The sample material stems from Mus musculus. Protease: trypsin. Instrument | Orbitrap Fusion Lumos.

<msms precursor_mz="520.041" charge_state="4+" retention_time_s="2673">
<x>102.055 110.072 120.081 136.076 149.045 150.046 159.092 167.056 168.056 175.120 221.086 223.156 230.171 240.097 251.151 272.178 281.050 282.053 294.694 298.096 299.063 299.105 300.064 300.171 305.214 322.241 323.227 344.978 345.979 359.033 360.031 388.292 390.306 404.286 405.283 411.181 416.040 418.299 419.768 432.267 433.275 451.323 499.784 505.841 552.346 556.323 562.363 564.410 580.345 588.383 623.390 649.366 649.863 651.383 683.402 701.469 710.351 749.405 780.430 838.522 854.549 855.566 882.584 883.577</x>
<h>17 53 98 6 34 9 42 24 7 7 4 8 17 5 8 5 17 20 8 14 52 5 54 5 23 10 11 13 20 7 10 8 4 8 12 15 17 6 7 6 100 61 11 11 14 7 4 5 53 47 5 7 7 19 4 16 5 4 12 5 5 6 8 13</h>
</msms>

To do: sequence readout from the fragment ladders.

Precursor: m/z 520.041; charge: 4+; neutral mass: 2076.135 Da.

Starting from water plus a proton (19.018), the y series reads from the C-terminus:
y1 451.323: +432.305 = K(+304.21)
y2 588.383: +137.060 = H
y3 701.469: +113.086 = L/I
y4 838.522: +137.053 = H
MH+ minus the last y ion: 1238.62 = an unread stretch

b ladder, starting at 1.007 for a proton, read from the N-terminus:
b1 433.275: +432.268 = Q with the terminal +304.21
b2 580.345: +147.070 = F
b3 651.383: +71.038 = A
b4 780.430: +129.047 = E

Across the two ladders, b 780.430 to the complement of y 838.522: 459.20 = an unread stretch

The steps fix (+304.21)-QFAE<gap 459.20>HLHK(+304.21), where a mass stands for residues that they leave open. Read L as L or I.

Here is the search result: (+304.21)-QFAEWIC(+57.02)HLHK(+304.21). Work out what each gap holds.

Gap 459.20 -> WIC(+57.02) (459.194)
Peptide mass: 2076.122 Da (calculated).

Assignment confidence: 99%
Marked peaks:
451.323  y1
588.383  y2
294.694  y2(2+)
701.469  y3
838.522  y4
419.768  y4(2+)
499.784  y5(2+)
556.323  y6(2+)
649.366  y7(2+)
749.405  y9(2+)
433.275  b1
580.345  b2
651.383  b3
780.430  b4
405.283  a1
552.346  a2
623.390  a3
223.156  int. HL-28
251.151  int. HL
272.178  int. WI-28
300.171  int. WI
411.181  int. IC(+57.02)H
102.055  E immonium
110.072  H immonium
120.081  F immonium
159.092  W immonium
305.214  tag ion
649.863  y7(2+)+i